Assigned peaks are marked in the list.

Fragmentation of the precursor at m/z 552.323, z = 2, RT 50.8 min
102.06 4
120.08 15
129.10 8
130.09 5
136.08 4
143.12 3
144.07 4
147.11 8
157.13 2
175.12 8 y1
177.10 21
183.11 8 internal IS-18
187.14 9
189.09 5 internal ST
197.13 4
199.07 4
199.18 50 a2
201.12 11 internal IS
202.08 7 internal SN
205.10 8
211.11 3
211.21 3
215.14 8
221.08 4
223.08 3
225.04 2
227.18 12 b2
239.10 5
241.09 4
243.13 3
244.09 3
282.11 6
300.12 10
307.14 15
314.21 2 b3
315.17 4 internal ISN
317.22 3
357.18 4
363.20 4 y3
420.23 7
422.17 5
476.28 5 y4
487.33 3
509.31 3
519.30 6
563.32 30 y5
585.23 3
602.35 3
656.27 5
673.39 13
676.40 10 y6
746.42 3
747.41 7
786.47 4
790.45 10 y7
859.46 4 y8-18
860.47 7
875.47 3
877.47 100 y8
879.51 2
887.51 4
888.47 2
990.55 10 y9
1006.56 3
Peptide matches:
- IISNISLSTR, probability 0.99
Elemental formula: C47H86N14O16
Explained intensity: 52%
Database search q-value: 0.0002
Protein match: DUF4132 domain-containing protein (CD630_03400, Q18D80)
Protein positions: 670-679
Protein's organism: Clostridioides difficile
Precursor neutral mass: 1102.631 Da
Probably mixed in: EVENIVC(+57.02)IK (2+), giving 147.11: y1; 420.23: y3; 519.30: y4; 746.42: y6; 875.47: y7

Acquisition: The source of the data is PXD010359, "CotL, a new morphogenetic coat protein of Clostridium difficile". The material is from Clostridioides difficile 630. Recorded for this sample: strain: 630; material: spores; extract: total spore proteins, urea 8 M. The protease used was trypsin. Mass spectrometer Q Exactive HF, fragmentation HCD.